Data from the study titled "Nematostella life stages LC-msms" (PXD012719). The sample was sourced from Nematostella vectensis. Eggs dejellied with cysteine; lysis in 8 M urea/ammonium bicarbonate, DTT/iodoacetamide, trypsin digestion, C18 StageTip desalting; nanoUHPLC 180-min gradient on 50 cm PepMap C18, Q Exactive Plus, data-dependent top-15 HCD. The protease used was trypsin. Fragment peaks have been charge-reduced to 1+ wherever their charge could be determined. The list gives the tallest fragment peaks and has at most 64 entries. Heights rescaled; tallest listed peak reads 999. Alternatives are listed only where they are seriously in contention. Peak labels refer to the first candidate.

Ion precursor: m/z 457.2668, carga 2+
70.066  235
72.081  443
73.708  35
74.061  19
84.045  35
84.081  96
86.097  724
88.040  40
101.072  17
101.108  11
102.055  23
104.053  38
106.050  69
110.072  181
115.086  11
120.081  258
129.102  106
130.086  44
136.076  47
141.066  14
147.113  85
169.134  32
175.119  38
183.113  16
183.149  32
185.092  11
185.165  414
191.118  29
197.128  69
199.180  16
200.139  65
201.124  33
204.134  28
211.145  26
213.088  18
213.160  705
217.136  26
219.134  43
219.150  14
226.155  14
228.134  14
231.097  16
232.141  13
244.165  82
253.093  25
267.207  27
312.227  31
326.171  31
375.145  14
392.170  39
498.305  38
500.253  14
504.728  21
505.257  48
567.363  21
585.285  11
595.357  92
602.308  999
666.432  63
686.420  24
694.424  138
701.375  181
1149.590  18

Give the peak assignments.
Imm-P 70.066, Imm-V 72.081, Imm-L/I 86.097, internal VP-28 169.134, y1 175.119, internal PL-28 183.149, a2 185.165, internal VP 197.128, internal PL 211.145, b2 213.160, y2 232.141, b3 312.227, y3-17 375.145, y3 392.170, y4 505.257, y5-17 585.285, y5 602.308, y6 701.375

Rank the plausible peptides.
VLVPLC[Carbamidomethyl]GR
Confidence in the match: 98%